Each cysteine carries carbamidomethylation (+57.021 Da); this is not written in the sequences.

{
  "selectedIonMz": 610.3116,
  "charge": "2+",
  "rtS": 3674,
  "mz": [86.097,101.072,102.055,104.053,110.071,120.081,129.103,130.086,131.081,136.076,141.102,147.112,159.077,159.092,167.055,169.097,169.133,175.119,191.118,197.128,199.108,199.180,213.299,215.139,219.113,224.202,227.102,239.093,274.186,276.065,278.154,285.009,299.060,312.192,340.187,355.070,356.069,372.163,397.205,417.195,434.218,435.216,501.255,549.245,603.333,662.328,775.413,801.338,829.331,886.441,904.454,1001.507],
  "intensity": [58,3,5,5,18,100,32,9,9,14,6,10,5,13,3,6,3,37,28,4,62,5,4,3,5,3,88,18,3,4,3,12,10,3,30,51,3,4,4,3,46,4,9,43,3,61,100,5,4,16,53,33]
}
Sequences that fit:
#1 FAPELIDCVR (confidence 0.99)
Formula: C54H86N14O16S
Monoisotopic mass: 1218.6067 Da
Matched intensity: 75%
Backbone bonds with an ion: 8 of 9
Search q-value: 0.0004
Neutral mass: 1218.609 Da
Order taken from the database: F1-A2
Peak labels: {"86.097": "Imm-L/I", "102.055": "Imm-E", "120.081": "Imm-F", "141.102": "internal AP-28", "169.097": "internal AP", "175.119": "y1", "191.118": "a2", "199.108": "internal PE-28", "219.113": "b2", "227.102": "internal PE", "274.186": "y2", "276.065": "internal DC", "340.187": "internal PEL", "417.195": "y3-17", "434.218": "y3", "501.255": "y8(2+)", "549.245": "y4", "662.328": "y5", "775.413": "y6", "886.441": "y7-18", "904.454": "y7", "1001.507": "y8"}

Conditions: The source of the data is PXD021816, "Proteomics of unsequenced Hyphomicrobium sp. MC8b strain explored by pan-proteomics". Derived from Hyphomicrobium sp. MC8b. Sample conditions: strain: MC8b; material: cells; medium: mineral minimal medium; time: exponential phase; genome: PRJEB40967. Peptides were produced with trypsin as the protease. Instrument = Q Exactive HF.